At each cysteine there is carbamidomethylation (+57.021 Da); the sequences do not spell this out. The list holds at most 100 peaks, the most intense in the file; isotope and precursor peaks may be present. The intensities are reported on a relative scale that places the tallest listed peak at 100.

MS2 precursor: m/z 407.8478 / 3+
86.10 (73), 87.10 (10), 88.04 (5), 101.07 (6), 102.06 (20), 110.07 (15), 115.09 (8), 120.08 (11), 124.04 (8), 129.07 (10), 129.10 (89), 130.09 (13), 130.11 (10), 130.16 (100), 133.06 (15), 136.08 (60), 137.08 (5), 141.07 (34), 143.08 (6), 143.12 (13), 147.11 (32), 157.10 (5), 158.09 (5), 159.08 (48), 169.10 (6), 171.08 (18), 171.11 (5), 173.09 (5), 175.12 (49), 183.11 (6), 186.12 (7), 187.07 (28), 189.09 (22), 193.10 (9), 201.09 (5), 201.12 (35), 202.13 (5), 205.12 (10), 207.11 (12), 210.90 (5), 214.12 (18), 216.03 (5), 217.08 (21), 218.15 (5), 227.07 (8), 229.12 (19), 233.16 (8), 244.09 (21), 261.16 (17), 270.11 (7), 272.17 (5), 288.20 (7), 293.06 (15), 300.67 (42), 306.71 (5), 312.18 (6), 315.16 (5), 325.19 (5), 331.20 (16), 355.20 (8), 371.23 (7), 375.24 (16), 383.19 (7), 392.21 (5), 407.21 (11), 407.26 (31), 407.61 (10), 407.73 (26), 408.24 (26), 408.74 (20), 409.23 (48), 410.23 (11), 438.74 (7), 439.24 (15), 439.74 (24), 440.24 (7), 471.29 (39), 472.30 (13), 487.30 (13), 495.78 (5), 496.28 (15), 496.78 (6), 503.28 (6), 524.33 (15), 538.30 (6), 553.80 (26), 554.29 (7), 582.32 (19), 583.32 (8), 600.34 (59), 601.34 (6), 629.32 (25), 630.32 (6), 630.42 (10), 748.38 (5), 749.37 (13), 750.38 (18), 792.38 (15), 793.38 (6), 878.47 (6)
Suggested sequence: GEDQYGYPHR
Est. probability: 99%
Modified residues: none; Chemical formula: C53H72N16O18; Calculated mass: 1220.5210 Da; Precursor error: +0.4 ppm; Protein match: Guanine nucleotide binding protein beta polypeptide 2-like 1 (Partial) (Esi_0516_0013, D8LNZ9); Protein's organism: Ectocarpus siliculosus; Precursor neutral mass: 1220.522 Da
Fragment assignments:
m/z 175.12: y_1 +R
m/z 312.18: y_2 +H
m/z 205.12: y_3^2 +P
m/z 629.32: y_5 +GY
m/z 315.16: y_5^2
m/z 792.38: y_6 +Y
m/z 187.07: b_2 +GE
m/z 158.09: y_1-17
m/z 392.21: y_3-17
m/z 159.08: a_2
m/z 88.04: imm. D
m/z 101.07: imm. Q
m/z 102.06: imm. E
m/z 110.07: imm. H
m/z 136.08: imm. Y
m/z 137.08: imm. Y isotope
m/z 630.32: y_5 isotope
m/z 793.38: y_6 isotope

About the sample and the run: The material is from Ectocarpus siliculosus. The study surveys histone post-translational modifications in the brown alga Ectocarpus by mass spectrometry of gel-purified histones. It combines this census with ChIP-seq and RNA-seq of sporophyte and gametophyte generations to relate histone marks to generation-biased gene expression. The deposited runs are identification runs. The sample: strain: Ec32; material: histones from isolated nuclei; extract: acid-extracted histones, SDS-PAGE gel band, protease digest. The enzyme used for digestion was trypsin. Measured on Q Exactive HF-X (HCD).